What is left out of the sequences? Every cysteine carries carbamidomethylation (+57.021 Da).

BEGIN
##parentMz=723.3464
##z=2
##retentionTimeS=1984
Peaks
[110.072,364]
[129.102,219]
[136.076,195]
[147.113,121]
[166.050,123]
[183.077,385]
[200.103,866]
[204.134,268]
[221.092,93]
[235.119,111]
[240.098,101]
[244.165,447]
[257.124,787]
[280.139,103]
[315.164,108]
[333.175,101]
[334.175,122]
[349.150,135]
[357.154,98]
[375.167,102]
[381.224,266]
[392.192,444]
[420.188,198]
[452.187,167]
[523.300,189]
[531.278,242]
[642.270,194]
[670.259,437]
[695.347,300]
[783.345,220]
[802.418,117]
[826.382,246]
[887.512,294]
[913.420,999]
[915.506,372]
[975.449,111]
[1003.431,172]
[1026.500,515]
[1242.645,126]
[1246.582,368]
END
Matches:
#1 AQGYISMGDAAHPK: 99%
Modifications: none; Theoretical neutral mass: 1444.6769 Da; Bond coverage: 10 of 13; Protein match: Uncharacterized protein (DPMN_121836, A0A9D4GNJ1); Species: Dreissena polymorpha
What each peak is: y1 = 147.113; y2 = 244.165; y3 = 381.224; y5 = 523.300; y7 = 695.347; y8 = 826.382; y9 = 913.420; y10 = 1026.500; y12 = 1246.582; b2 = 200.103; b3 = 257.124; b4 = 420.188; y1-H2O = 129.102; b2-NH3 = 183.077; b3-NH3 = 240.098; a4 = 392.192; internal GY = 221.092; internal HP = 235.119; internal AAH = 280.139; internal GYI = 334.175; internal QGY = 349.150; immonium H = 110.072; immonium Y = 136.076
Likely also present: LSNRPAYLPTEGK [z=2] - y2 = 204.134; b3 = 315.164; y3 = 333.175; y5 = 531.278; b7 = 802.418; b8 = 915.506; b11 = 1242.645

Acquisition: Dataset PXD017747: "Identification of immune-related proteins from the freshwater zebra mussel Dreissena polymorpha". Sampled organism(s): Dreissena polymorpha. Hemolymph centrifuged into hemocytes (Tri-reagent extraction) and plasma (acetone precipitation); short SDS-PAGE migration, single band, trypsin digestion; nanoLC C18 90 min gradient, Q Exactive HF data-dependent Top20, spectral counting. Proteins were cut into peptides with trypsin. The instrument was Q Exactive HF.